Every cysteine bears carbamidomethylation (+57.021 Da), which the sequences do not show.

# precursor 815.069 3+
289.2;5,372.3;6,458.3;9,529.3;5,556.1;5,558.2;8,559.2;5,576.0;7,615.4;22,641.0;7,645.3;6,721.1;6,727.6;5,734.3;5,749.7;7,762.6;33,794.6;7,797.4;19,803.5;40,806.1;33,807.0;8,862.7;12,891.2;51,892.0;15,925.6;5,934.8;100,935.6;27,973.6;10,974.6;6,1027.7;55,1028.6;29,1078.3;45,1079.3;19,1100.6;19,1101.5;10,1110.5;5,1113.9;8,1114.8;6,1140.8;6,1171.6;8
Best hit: CGATWSGLSGSVGIHPTTAEEVVK (almost certain, 99%)
Formula: C105H167N29O36S
Theoretical neutral mass: 2442.1849 Da
Share of listed intensity explained: 61%
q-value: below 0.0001
Measured neutral mass: 2442.185 Da
Residues whose order the peaks leave open: C1-G2, G10-V12, G13-I14, P16-K24
Annotated peaks:
| m/z | ion |
|---|---|
| 934.8 | y19++ |
| 1027.7 | y20++ |
| 891.2 | y18++ |
| 1078.3 | y21++ |
| 806.1 | y16++ |
| 762.6 | y15++ |
| 797.4 | y16-NH3++ or y16-H2O++ |
| 862.7 | y17++ |
| 973.6 | y9+ |
| 558.2 | b5-H2O+ |
| 1113.9 | y22++ |
| 641.0 | y12++ |
| 974.6 | y9+ M+1 |
| 372.3 | b4-H2O+ |
| 645.3 | b6-H2O+ |
| 925.6 | y19-H2O++ |
| 289.2 | b3+ |
| 1110.5 | y10+ |

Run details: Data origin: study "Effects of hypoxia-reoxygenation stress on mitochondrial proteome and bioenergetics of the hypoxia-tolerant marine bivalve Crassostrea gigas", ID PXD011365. In terms of species, the sample is from Magallana gigas. Sample conditions: material: gill mitochondria; extract: phosphoprotein-enriched mitochondrial proteins. Digestion protease: trypsin. Fragments were measured at unit resolution, so match them within 0.5 m/z.